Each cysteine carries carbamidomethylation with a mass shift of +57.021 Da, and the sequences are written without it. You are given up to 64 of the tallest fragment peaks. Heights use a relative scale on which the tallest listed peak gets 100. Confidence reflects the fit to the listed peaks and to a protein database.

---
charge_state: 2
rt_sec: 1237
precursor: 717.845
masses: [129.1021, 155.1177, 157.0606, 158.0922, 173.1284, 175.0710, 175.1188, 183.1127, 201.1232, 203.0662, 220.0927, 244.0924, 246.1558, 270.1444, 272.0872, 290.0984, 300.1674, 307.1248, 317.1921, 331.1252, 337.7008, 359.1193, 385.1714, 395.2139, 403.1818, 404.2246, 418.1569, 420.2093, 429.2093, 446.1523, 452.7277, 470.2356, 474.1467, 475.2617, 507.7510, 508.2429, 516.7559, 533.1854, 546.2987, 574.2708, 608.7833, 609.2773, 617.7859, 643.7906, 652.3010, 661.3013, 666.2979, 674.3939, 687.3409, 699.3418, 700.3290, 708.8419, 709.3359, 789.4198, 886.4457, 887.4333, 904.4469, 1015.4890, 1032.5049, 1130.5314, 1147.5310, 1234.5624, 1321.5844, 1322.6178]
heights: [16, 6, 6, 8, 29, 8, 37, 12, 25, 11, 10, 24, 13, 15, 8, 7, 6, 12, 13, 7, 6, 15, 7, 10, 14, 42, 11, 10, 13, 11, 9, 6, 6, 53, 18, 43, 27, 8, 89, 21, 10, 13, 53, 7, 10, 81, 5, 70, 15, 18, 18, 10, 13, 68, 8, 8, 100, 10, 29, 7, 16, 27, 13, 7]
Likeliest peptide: LSSDQN[Deamidated]DKAASAAR, 0.99
Modified residues: deamidation on N6
Chemical formula: C56H95N19O25
Calculated mass: 1433.6747 Da
Bonds covered: 13 of 13
Stretches of unproven order: none
Fragment assignments: 904.4469 y9; 546.2987 y6; 661.3013 y13++; 674.3939 y7; 789.4198 y8; 475.2617 y5; 617.7859 y12++; 508.2429 y10-NH3++; 404.2246 y4; 175.1188 y1; 1032.5049 y10; 173.1284 a2; 1234.5624 y12; 516.7559 y10++; 201.1232 b2; 244.0924 int. DQ; 574.2708 y11++; 507.7510 y10-H2O++; 1147.5310 y11; 359.1193 int. DQN[Deamidated]; 270.1444 b3-H2O; 403.1818 b4; 246.1558 y2; 1321.5844 y13; 609.2773 y12-NH3++; 709.3359 p-NH3++; 317.1921 y3; 183.1127 b2-H2O; 203.0662 int. SD; 446.1523 int. SDQN[Deamidated]; 418.1569 int. SSDQ; 395.2139 y8++; 708.8419 p-H2O++; 608.7833 y12-H2O++; 652.3010 y13-H2O++; 452.7277 y9++; 158.0922 y1-NH3; 272.0872 int. SSD-H2O; 175.0710 int. SS; 290.0984 int. SSD; 385.1714 b4-H2O; 331.1252 int. SDQ; 157.0606 int. SS-H2O; 337.7008 y7++; 300.1674 y3-NH3; 474.1467 int. DQN[Deamidated]D

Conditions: This one is from Homo sapiens. Sample details: clinical group: histologically normal; time: adult; material: CD8+ T cells; extract: SDS-PAGE gel protein fractionation; method: gel fractionation, LTQ Orbitrap Elite; fraction: 12. The peptides come from proteins digested with trypsin. Fragmentation technique: HCD.